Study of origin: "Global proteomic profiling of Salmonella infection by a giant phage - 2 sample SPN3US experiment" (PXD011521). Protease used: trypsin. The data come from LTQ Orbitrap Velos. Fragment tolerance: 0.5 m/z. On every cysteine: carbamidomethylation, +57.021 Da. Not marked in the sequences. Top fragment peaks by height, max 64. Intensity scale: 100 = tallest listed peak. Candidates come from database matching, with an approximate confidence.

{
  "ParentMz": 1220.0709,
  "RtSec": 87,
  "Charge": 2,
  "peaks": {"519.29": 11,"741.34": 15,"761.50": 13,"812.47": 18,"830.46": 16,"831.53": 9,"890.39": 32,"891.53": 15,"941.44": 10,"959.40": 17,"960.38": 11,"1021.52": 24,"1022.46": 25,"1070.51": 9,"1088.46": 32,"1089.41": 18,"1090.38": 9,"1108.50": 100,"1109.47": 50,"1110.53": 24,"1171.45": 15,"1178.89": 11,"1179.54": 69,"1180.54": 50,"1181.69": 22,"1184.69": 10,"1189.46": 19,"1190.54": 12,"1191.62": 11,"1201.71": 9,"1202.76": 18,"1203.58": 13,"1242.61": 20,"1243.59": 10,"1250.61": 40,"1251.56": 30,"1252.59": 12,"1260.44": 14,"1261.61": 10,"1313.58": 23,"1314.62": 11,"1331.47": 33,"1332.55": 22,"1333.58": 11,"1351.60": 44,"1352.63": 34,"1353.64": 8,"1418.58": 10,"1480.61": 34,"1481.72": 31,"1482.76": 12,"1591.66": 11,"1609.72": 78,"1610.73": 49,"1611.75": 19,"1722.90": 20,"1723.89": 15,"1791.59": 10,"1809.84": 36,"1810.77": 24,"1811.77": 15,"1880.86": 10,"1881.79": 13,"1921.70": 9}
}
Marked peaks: 519.29: y5, 761.50: y7 +EL, 890.39: y8 +E, 1021.52: y9 +M, 1108.50: y10 +S, 1179.54: y11 +A, 1250.61: y12 +A, 1351.60: y13 +T, 1480.61: y14 +E, 741.34: y14^2+, 1609.72: y15 +E, 1722.90: y16 +L, 1809.84: y17 +S, 1880.86: y18 +A, 830.46: b8, 959.40: b9 +E, 1088.46: b10 +E, 1189.46: b11 +T, 1260.44: b12 +A, 1331.47: b13 +A, 1418.58: b14 +S, 1591.66: y15-18, 812.47: b8-18, 1070.51: b10-18, 1171.45: b11-18, 1242.61: b12-18, 1313.58: b13-18, 941.44: b9-18 or y18^2+, 831.53: b8 M+1, 891.53: y8 M+1, 960.38: b9 M+1, 1089.41: b10 M+1, 1109.47: y10 M+1, 1180.54: y11 M+1, 1190.54: b11 M+1, 1243.59: b12-18 M+1, 1251.56: y12 M+1, 1261.61: b12 M+1, 1314.62: b13-18 M+1, 1332.55: b13 M+1, 1352.63: y13 M+1, 1481.72: y14 M+1, 1610.73: y15 M+1, 1723.89: y16 M+1, 1810.77: y17 M+1, 1881.79: y18 M+1
Shortlist:
1. TEEQAASLEETAASMEELTATVK	confident
Modified residues: none
Molecular formula: C100H167N25O43S
Calculated monoisotopic mass: 2438.1370 Da
Error: -4.0 ppm
Intensity explained: 83%
Order not shown by the fragments: T1-A5, E17-L18, T19-K23